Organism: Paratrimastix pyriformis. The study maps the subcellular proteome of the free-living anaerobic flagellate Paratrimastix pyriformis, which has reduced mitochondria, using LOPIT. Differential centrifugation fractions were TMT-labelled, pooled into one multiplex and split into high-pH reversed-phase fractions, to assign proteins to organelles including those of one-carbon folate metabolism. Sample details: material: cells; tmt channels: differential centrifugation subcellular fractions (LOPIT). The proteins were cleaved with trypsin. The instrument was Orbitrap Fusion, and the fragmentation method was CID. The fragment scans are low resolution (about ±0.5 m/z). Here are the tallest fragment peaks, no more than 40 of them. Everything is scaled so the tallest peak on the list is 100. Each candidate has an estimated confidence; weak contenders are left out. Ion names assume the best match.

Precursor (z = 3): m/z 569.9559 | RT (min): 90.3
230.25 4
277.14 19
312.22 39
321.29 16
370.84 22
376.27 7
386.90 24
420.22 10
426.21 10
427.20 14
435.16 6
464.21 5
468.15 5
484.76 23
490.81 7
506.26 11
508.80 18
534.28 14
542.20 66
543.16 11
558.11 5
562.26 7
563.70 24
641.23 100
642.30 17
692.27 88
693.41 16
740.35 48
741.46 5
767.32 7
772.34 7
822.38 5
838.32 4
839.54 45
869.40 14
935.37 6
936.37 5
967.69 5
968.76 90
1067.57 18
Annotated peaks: 312.22 = y2 +HR, 427.20 = y3 +D, 542.20 = y4 +D, 641.23 = y5 +V, 321.29 = y5++, 740.35 = y6 +V, 370.84 = y6++, 869.40 = y7 +E, 435.16 = y7++, 508.80 = y8++ +F, 506.26 = b2 +[TMT6plex]-YI, 692.27 = b4 +GE, 839.54 = b5 +F, 420.22 = b5++, 484.76 = b6++ +E, 1067.57 = b7 +V, 534.28 = b7++, 767.32 = b11++, 426.21 = y7-H2O++, 543.16 = y4 isotope, 642.30 = y5 isotope, 693.41 = b4 isotope, 741.46 = y6 isotope
Proposed sequence: [TMT6plex]-YIGEFEVVDDHR
Confidence: very high
Formula: C74[13C]4H115N18[15N]O24
Calculated mass: 1706.8467 Da
Precursor mass error: -0.5 ppm
Matched intensity: 73%
Bond coverage: 9 of 11
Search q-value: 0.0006
Source protein: 40S ribosomal protein S15a (PAPYR_7489, A0ABQ8UJZ8)